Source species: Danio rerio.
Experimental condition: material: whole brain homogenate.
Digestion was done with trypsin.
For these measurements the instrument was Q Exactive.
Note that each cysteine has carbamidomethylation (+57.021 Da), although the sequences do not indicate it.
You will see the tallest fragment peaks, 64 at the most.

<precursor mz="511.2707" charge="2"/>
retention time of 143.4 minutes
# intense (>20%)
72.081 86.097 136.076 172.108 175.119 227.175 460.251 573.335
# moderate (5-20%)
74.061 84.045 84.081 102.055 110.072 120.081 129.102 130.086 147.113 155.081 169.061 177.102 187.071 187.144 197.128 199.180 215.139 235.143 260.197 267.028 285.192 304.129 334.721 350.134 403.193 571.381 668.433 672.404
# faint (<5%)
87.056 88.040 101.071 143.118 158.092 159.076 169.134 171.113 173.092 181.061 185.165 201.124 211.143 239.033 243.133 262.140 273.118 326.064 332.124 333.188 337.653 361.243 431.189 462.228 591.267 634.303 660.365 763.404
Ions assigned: 175.119: y1; 460.251: y4; 573.335: y5; 672.404: y6; 187.071: b2; 350.134: b3; 158.092: y1-NH3; 273.118: y2-NH3; 169.061: b2-H2O; 332.124: b3-H2O; 431.189: b4-H2O; 102.055: a1; 159.076: a2; 143.118: internal LG-CO; 171.113: internal LG; 72.081: imm(V); 84.045: imm(E-H2O); 86.097: imm(L/I); 88.040: imm(D); 136.076: imm(Y)
Proposed peptides:
1) EGYVLGLDR | 99%
PTMs: none | Elemental formula: C45H72N12O15 | Precursor mass error: +2.8 ppm | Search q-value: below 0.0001